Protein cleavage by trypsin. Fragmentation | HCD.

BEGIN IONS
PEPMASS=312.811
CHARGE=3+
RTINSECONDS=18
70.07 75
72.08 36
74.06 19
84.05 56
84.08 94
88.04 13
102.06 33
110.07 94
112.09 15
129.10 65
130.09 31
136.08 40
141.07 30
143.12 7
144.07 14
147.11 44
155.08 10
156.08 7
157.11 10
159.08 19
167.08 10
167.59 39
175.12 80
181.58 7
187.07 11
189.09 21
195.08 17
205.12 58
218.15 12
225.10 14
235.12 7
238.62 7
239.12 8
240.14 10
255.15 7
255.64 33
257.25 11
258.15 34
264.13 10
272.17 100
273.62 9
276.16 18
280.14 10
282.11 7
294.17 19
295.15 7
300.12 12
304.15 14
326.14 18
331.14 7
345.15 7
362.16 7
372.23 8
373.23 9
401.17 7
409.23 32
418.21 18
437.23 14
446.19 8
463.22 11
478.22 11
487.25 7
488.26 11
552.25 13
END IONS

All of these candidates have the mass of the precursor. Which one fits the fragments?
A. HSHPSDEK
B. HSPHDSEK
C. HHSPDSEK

Candidate A: HSHPSDEK. The b and y ion matches total 9 for A, 6 for B and 7 for C.

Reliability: very strong, 99%
Peak annotations:
70.07 → immonium P
74.06 → y1(2+)
84.05 → immonium E-H2O
84.08 → immonium K-NH3
88.04 → immonium D
102.06 → immonium E
110.07 → immonium H
129.10 → y1-H2O
130.09 → y1-NH3
147.11 → y1
181.58 → b3(2+)
225.10 → b2
258.15 → y2-H2O
273.62 → b5(2+)
276.16 → y2
282.11 → int. PSD-H2O
300.12 → int. PSD
331.14 → b6(2+)
362.16 → b3
478.22 → y4